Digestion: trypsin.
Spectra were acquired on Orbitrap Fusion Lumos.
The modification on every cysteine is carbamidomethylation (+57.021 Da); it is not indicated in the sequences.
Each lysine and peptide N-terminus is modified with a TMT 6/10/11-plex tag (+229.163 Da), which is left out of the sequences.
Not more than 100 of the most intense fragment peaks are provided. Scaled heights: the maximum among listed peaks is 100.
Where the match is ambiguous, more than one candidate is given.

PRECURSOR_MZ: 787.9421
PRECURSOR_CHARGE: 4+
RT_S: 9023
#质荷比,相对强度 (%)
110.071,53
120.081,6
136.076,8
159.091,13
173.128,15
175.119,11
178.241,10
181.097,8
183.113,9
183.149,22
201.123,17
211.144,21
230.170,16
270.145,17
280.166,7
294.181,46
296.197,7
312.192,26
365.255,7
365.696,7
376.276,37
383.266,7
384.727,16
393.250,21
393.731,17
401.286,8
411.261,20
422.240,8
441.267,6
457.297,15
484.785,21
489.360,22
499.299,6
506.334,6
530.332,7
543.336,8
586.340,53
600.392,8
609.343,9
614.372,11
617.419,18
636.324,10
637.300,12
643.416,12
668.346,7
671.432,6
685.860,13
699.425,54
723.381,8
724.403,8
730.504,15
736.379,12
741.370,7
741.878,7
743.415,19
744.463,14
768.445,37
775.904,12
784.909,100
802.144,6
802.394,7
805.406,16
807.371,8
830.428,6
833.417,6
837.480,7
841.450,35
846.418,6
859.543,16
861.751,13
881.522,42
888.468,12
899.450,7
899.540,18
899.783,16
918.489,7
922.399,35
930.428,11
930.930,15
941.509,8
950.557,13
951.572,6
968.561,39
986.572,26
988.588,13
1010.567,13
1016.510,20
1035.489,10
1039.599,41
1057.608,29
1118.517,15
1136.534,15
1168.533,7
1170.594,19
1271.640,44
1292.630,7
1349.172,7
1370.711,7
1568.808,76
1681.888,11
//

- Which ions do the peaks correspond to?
  175.12 y1+ +R, 401.29 y3+ +IL, 530.33 y4+ +E, 643.42 y5+ +I, 744.46 y6+ +T, 881.52 y7+ +H, 441.27 y7++, 1010.57 y8+ +E, 1170.59 y9+ +C, 1271.64 y10+ +T, 636.32 y10++, 1370.71 y11+ +V, 685.86 y11++, 736.38 y12++ +T, 1568.81 y13+ +P, 784.91 y13++, 1681.89 y14+ +L, 841.45 y14++, 941.51 y16++ +TV, 457.30 b2+ +VQ, 586.34 b3+ +E, 699.43 b4+ +L, 899.54 b6+ +SL, 986.57 b7+ +S, 1057.61 b8+ +A, 775.90 y13-H2O++, 768.45 b5-H2O+, 968.56 b7-H2O+, 1039.60 b8-H2O+, 671.43 a4+, 173.13 int. LS-CO, 183.11 int. LS-H2O, 183.15 int. PL-CO, 201.12 int. LS, 211.14 int. PL, 294.18 int. PLT-H2O, 312.19 int. PLT, 411.26 int. PLTV, 110.07 immonium H, 230.17 whole tag

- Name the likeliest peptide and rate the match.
  VQELSLSAPLTVLPTVTCEHTIEILR (99%)

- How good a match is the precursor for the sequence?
  Against the calculated m/z of 787.9427, the error is -0.7 ppm.

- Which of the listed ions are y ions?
  y1, y3, y4, y5, y6, y7, y8, y9, y10, y11, y12, y13, y14 and y16.